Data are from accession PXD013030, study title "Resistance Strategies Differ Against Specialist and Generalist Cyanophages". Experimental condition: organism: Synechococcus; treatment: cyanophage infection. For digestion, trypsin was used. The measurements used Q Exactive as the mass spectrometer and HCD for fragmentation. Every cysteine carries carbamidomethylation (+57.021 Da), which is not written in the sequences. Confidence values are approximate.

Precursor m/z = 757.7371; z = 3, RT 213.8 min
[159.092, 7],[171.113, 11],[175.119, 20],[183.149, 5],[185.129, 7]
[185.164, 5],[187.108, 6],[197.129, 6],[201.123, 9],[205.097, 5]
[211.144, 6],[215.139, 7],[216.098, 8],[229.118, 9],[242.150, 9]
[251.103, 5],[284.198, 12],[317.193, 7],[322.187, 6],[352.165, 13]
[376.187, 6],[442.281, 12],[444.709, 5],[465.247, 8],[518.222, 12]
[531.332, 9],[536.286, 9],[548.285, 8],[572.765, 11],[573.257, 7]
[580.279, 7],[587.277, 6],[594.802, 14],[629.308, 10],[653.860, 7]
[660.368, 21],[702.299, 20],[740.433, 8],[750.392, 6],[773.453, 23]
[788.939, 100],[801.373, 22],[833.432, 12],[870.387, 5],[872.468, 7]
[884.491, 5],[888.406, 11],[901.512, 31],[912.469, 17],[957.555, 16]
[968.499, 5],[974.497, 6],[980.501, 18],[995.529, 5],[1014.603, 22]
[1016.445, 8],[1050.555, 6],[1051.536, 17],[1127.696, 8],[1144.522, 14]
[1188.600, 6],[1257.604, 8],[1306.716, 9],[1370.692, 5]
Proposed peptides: {"RDSEVDVSQQLLQLETLAAR": "99%"}
Molecular formula: C95H163N29O35 | Theoretical neutral mass: 2270.1866 Da | Precursor error: +1.2 ppm | Share of listed intensity explained: 35% | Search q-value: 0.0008 | Peptide ends: one end was not made by the enzyme
What each peak is:
y8 901.51
y7 773.45
b7 801.37
y9 1014.60
y6 660.37
y1 175.12
b6 702.30
b16-H2O++ 912.47
b10 1144.52
b10++ 572.77
b8 888.41
b11++ 629.31
b11 1257.60
y3 317.19
b5 587.28
b12 1370.69
b8++ 444.71
y8-NH3 884.49